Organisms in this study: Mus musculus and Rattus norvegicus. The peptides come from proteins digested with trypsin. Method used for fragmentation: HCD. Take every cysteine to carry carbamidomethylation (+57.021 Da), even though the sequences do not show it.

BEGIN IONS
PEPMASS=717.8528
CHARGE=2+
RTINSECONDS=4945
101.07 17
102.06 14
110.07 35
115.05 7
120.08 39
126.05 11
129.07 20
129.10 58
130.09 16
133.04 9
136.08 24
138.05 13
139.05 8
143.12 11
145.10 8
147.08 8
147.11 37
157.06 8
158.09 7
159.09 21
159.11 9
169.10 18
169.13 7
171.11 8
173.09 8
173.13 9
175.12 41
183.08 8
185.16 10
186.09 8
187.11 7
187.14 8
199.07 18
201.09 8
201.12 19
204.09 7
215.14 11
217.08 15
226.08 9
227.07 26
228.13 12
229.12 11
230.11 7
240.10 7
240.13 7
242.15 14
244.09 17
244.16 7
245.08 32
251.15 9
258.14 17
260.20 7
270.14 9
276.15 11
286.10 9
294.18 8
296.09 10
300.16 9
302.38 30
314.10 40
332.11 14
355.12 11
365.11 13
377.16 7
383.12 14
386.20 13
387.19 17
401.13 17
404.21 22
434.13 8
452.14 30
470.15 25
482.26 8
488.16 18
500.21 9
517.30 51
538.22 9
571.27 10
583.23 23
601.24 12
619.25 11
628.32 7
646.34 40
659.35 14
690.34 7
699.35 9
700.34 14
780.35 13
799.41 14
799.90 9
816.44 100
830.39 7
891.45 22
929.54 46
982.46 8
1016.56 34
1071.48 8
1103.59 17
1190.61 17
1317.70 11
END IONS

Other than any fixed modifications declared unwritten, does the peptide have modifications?
Nope.

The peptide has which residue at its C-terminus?
Lysine, symbol K.

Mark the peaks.
imm(Q) (101.07) | a1 (102.06) | y1-H2O (129.10) | y1-NH3 (130.09) | int(VA-CO) (143.12) | y1 (147.11) | int(VA) (171.11) | int(AE-CO) (173.09) | int(SL-CO) (173.13) | int(AE-H2O) (183.08) | int(AE) (201.09) | int(SL) (201.12) | a2 (217.08) | b2-H2O (227.07) | int(LQ) (242.15) | b2 (245.08) | y2-H2O (258.14) | y2 (276.15) | int(VAE) (300.16) | b3-H2O (314.10) | b3 (332.11) | y3-H2O (386.20) | y3-NH3 (387.19) | b4-H2O (401.13) | y3 (404.21) | b5-H2O (488.16) | y4 (517.30) | b6-H2O (601.24) | b6 (619.25) | y5-H2O (628.32) | y5 (646.34) | y7-NH3 (799.41) | y7 (816.44) | y8 (929.54) | y9 (1016.56) | y10 (1103.59) | y11 (1190.61)

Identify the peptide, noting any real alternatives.
EDSSSLVAELQEK
Estimated confidence: 99%

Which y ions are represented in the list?
y1, y2, y3, y4, y5, y7, y8, y9, y10 and y11.

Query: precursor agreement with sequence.
The expected m/z is 717.8516, making the error +1.7 ppm.

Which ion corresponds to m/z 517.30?
The ion y4 accounts for m/z 517.30: the last 4 residues (LQEK), charge 1+.

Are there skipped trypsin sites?
No site was missed.